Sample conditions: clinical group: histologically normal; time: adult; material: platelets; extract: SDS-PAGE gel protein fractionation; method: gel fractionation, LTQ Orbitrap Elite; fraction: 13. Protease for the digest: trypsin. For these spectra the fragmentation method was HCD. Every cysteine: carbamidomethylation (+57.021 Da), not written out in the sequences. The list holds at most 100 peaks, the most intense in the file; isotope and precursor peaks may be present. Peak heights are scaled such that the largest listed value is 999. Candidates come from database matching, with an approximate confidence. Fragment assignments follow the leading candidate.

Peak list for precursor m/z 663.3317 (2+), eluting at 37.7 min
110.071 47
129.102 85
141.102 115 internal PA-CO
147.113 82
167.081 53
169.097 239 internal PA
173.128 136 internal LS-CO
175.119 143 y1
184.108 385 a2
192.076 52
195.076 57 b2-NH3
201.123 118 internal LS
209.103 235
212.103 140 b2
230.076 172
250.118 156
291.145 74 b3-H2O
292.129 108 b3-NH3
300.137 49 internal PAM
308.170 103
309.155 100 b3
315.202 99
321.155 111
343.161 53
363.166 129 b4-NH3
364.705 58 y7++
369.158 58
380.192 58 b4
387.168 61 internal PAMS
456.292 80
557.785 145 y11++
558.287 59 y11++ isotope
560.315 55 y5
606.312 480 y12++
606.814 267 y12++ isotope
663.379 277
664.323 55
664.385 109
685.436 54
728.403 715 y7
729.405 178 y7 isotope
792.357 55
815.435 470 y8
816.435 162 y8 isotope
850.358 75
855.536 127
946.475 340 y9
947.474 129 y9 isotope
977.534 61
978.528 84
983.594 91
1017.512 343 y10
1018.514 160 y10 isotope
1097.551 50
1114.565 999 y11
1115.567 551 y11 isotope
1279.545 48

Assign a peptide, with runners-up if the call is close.
NPPAMSPAGQLSR - 99%

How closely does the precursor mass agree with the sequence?
Compared with the calculated m/z (663.3352), the error amounts to -5.2 ppm.

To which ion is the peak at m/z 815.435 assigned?
The peak at m/z 815.435 is the ion y8, which here means the last 8 residues (SPAGQLSR), charge 1+.

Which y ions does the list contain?
y1, y5, y7, y8, y9, y10, y11 and y12.